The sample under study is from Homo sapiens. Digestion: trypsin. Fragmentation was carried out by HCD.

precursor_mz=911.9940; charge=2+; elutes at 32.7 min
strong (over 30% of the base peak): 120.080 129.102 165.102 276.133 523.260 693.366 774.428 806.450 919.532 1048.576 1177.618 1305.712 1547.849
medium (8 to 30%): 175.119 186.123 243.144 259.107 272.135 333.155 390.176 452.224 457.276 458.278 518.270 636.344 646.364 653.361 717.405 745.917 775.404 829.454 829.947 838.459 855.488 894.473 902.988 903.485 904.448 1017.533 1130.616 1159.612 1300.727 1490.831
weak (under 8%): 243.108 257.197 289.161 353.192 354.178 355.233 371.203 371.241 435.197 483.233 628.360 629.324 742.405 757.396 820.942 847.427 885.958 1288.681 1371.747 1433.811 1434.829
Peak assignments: 175.119 y1 +R, 289.161 y2 +N, 452.224 y3 +Y, 523.260 y4 +A, 636.344 y5 +I, 693.366 y6 +G, 806.450 y7 +I, 919.532 y8 +L, 1048.576 y9 +E, 1177.618 y10 +E, 1305.712 y11 +K, 653.361 y11++, 1433.811 y12 +K, 717.405 y12++, 1490.831 y13 +G, 745.917 y13++, 1547.849 y14 +G, 774.428 y14++, 838.459 y15++ +Q, 276.133 b2 +FQ, 333.155 b3 +G, 390.176 b4 +G, 518.270 b5 +K, 646.364 b6 +K, 775.404 b7 +E, 904.448 b8 +E, 1017.533 b9 +L, 1130.616 b10 +I, 1300.727 b12 +GI, 1371.747 b13 +A, 272.135 y2-NH3, 435.197 y3-NH3, 1159.612 y10-H2O, 1288.681 y11-NH3, 829.454 y15-H2O++, 829.947 y15-NH3++, 259.107 b2-NH3, 628.360 b6-H2O, 757.396 b7-H2O, 902.988 precursor-H2O++, 903.485 precursor-NH3++, 186.123 internal GK, 243.108 internal QGG, 243.144 internal GGK, 257.197 internal KK, 355.233 internal IGIA, 371.203 internal QGGK, 371.241 internal GGKK, 120.080 imm F
Shortlist: {"FQGGKKEELIGIAYNR": "almost certain"}
PTMs: none
Molecular formula: C82H131N23O24
Mass error: -0.2 ppm
Intensity explained: 83%
Bonds covered: 15 of 15
Source protein: Fermitin family homolog 2 (FERMT2, Q96AC1)
Taxon: Homo sapiens